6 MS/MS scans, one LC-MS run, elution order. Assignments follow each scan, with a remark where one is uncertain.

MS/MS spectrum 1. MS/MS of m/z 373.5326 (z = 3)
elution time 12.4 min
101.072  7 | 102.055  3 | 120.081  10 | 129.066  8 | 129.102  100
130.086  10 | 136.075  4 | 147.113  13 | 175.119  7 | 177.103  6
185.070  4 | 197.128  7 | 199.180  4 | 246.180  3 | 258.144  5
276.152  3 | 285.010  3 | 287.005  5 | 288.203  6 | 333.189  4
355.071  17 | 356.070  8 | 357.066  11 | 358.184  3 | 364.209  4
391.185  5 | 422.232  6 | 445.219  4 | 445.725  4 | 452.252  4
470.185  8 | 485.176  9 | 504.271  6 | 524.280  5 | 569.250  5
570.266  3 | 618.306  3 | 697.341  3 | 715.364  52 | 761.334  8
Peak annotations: nothing assigned
Putative peptide: no peptide assigned
Precursor neutral mass: 1117.576 Da

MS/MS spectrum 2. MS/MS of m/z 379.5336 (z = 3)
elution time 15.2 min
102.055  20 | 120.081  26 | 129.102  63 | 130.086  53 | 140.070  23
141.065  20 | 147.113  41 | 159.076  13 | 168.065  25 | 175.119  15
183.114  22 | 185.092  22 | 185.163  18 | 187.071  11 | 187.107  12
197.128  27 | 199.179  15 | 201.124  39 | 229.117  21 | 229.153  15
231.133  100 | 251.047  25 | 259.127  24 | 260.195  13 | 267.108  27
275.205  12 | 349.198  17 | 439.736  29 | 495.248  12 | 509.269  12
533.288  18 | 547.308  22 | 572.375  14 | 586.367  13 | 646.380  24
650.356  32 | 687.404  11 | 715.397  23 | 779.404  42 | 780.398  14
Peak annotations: nothing assigned
Putative peptide: unknown
Precursor neutral mass: 1135.579 Da

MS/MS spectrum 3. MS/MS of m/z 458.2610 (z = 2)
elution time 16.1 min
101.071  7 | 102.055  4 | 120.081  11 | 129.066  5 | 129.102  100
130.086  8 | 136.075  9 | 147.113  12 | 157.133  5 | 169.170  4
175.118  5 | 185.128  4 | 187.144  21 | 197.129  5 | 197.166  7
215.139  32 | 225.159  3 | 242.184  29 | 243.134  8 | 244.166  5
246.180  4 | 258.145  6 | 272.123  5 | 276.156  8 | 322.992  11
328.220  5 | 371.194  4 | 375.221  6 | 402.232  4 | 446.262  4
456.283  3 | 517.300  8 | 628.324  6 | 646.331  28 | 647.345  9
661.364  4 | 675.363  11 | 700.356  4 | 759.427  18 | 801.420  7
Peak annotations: nothing assigned
Putative peptide: unassigned
Precursor neutral mass: 914.507 Da

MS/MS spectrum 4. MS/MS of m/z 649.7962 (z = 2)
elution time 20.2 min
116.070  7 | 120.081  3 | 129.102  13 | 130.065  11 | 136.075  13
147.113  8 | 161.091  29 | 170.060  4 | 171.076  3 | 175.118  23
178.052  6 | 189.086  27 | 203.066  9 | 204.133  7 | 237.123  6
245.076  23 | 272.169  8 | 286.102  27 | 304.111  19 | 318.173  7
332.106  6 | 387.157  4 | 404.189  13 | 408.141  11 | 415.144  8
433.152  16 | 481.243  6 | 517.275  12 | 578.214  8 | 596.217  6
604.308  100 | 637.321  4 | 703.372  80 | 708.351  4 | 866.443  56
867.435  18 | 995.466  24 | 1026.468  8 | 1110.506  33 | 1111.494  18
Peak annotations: nothing assigned
Putative peptide: no peptide assigned
Precursor neutral mass: 1297.578 Da

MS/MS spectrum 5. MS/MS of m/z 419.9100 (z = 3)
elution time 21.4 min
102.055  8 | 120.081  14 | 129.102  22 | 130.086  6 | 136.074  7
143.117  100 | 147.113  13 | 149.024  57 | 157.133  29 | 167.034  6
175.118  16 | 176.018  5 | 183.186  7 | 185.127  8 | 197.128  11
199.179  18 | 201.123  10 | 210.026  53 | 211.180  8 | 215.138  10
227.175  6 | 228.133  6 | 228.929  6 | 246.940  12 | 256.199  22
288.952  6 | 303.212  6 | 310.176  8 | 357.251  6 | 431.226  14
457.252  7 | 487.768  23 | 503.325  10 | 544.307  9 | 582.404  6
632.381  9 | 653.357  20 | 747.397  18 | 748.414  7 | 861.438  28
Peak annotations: 487.77: y9++ | 256.20: a3 | 129.10: y1-H2O | 199.18: a2 | 147.11: y1 | 503.33: y4 | 632.38: y5 | 102.06: imm. E | 130.09: y1-NH3 | 227.18: b2
Putative peptide: IIGTPGSERISK - 85%
Modified residues: none | Calculated monoisotopic mass: 1256.7089 Da | Matched intensity: 21% | Source protein: Cell division protein FtsK (B4122_3288, A0AAP1H7C0) | Precursor neutral mass: 1256.708 Da | Order taken from the database: T4-S7, R9-S11

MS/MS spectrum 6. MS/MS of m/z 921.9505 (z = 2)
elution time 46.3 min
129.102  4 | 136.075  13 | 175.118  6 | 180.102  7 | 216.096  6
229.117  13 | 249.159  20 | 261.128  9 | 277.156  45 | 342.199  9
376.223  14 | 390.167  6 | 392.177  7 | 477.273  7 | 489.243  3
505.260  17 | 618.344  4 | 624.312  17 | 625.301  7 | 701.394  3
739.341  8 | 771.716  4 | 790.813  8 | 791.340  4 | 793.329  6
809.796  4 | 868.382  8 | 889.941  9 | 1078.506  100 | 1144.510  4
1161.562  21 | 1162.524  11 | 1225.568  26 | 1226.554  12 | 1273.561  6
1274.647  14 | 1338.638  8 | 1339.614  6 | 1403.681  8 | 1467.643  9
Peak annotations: nothing assigned
Putative peptide: unassigned
Precursor neutral mass: 1841.886 Da

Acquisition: Taxon: Bacillus subtilis. Cell pellets lysed in urea/CTAB buffer, proteins embedded in photopolymerised polyacrylamide plugs, reduced, alkylated, in-gel trypsin digestion; nanoLC C18 (nanoACQUITY) coupled to Q Exactive Plus, positive mode, top-10 data-dependent HCD. Sample details: strain: NCIB3610. Peptides were generated by digestion with trypsin.